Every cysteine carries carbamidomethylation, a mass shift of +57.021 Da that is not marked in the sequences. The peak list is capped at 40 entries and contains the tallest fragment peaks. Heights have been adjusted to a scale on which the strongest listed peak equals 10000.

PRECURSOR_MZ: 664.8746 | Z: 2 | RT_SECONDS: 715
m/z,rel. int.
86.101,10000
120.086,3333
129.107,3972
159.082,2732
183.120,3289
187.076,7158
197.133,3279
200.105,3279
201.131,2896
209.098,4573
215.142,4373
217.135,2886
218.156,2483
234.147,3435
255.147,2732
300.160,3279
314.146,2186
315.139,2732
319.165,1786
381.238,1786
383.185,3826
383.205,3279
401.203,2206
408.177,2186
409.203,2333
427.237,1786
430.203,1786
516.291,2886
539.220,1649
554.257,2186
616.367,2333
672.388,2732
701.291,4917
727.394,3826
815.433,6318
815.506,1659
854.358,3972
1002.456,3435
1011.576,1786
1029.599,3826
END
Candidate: DALTLAQNLNKK 0.90
Modifications: none
Error: -8.5 ppm
Backbone bonds with an ion: 5 of 11
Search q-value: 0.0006
From protein: Tetratricopeptide repeat protein (HG562_06255, A0AAE7TRP6)
Taxon: Helicobacter pylori
Assignments: 187.076 (b2) | 383.185 (b4-H2O) | 727.394 (y6-NH3) | 1029.599 (y9) | 300.160 (b3) | 159.082 (a2) | 616.367 (y5) | 401.203 (b4) | 314.146 (int. AQN) | 427.237 (int. LAQN) | 1011.576 (y9-H2O) | 815.506 (y7)

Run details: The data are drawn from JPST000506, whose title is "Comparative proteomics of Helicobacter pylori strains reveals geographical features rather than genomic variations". Sample conditions: organism: Helicobacter pylori. The protease here was trypsin.